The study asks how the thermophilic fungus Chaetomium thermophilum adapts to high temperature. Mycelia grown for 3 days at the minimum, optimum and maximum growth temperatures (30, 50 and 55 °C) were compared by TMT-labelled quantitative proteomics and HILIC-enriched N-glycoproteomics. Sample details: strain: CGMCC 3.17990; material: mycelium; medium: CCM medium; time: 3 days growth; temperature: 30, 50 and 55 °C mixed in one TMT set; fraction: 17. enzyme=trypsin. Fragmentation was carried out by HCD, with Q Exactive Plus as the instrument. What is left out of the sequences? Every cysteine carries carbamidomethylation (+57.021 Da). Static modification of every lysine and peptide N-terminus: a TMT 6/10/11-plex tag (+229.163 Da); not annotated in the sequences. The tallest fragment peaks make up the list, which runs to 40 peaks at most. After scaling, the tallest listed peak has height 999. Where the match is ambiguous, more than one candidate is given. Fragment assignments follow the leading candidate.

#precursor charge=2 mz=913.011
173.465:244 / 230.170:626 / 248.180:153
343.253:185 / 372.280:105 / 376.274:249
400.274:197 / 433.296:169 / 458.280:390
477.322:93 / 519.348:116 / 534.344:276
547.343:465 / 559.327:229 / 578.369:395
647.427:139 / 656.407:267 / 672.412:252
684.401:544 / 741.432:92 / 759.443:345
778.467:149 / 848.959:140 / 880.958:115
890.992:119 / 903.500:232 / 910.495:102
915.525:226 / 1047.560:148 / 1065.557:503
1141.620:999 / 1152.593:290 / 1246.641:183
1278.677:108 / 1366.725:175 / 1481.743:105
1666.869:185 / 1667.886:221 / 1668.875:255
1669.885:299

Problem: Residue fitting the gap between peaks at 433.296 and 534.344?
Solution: Gap 101.048: threonine (T), residue mass 101.048.

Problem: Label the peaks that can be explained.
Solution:
mz,ion
376.274,y_1
433.296,y_2
534.344,y_3
647.427,y_4
778.467,y_5
915.525,y_6
1141.620,y_8
1278.677,y_9
400.274,b_2
547.343,b_3
684.401,b_4
910.495,b_6
1047.560,b_7
372.280,a_2
519.348,a_3
656.407,a_4
230.170,cleaved tag

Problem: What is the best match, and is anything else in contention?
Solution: GLFHPEHMITGK
Estimated probability: 98%

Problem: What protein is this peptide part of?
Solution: Tubulin alpha chain (CTHT_0015250, G0S1Y1, Chaetomium thermophilum), residues 85 to 96.